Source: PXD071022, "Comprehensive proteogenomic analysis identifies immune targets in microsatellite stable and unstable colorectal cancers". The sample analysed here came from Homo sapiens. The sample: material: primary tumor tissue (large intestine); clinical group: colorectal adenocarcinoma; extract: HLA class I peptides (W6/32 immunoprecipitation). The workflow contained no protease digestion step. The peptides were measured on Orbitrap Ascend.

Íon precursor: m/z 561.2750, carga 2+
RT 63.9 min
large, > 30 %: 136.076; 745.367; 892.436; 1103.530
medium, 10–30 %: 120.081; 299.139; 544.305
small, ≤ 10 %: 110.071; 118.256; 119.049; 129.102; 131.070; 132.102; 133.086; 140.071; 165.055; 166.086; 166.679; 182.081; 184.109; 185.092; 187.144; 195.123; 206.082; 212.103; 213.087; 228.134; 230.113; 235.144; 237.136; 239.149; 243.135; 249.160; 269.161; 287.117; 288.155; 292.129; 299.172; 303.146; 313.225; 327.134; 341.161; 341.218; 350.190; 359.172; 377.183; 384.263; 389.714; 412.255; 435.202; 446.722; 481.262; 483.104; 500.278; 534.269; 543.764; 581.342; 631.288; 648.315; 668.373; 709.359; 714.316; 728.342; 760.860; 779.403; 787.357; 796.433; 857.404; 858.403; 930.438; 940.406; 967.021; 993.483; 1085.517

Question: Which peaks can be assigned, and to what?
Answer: 745.367: y6; 892.436: y7; 120.081: F immonium; 212.103: b2-18; 648.315: y5; 993.483: y8; 359.172: b3-18; 435.202: y3; 446.722: y7(2+); 230.113: b2; 534.269: y4; 213.087: b2-17; 377.183: b3; 728.342: y6-17; 631.288: y5-17

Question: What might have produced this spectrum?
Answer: QTFPNVREM [99%]

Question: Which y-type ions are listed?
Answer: y3, y4, y5, y6, y7 and y8.